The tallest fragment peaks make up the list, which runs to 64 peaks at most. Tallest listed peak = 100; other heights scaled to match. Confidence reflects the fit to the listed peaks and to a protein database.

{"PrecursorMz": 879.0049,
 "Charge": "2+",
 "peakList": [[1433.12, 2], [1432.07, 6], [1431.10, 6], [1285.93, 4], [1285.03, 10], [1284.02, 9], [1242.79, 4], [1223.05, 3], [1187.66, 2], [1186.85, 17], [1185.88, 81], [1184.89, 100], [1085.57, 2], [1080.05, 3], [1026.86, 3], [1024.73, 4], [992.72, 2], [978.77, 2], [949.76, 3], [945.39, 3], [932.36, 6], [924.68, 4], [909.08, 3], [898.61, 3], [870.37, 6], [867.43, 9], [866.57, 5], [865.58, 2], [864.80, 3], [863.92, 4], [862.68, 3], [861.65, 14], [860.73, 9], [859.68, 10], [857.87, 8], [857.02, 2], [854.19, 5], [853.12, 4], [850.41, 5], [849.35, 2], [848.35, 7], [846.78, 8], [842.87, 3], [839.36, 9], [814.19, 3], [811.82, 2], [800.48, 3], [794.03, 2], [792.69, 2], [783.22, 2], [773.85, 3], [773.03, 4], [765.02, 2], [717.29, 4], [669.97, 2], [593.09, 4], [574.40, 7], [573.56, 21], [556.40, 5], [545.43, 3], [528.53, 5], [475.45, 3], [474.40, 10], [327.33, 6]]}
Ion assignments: 859.68 is y7; 1184.89 is y10 +PEV; 593.09 is y10^2; 1284.02 is y11 +V; 1431.10 is y12 +F; 327.33 is b3 +NVL; 474.40 is b4 +F; 573.56 is b5 +V; 898.61 is b8 +PEV; 556.40 is b5-NH3; 978.77 is b9-NH3; 545.43 is a5; 475.45 is b4+i; 574.40 is b5+i; 1185.88 is y10+i; 1432.07 is y12+i
Candidate peptides:
1. NVLFVPEVPFEVLVR 90%
Modified residues: none
Precursor mass error: +1.7 ppm
Bond coverage: 4 of 14
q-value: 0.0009
Order not fixed by the main ion series: N1-L3, P6-V8, P9-R15

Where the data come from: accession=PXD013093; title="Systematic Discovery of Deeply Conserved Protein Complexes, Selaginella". Organism(s): Selaginella moellendorffii. Sample conditions: run type: fraction series; material: green tissue; extract: native protein extract, size exclusion chromatography; fraction: SEC fraction 12. Digestion protease: trypsin. The measurements were made on Orbitrap Fusion Lumos. Fragment m/z values are accurate only to about 0.5.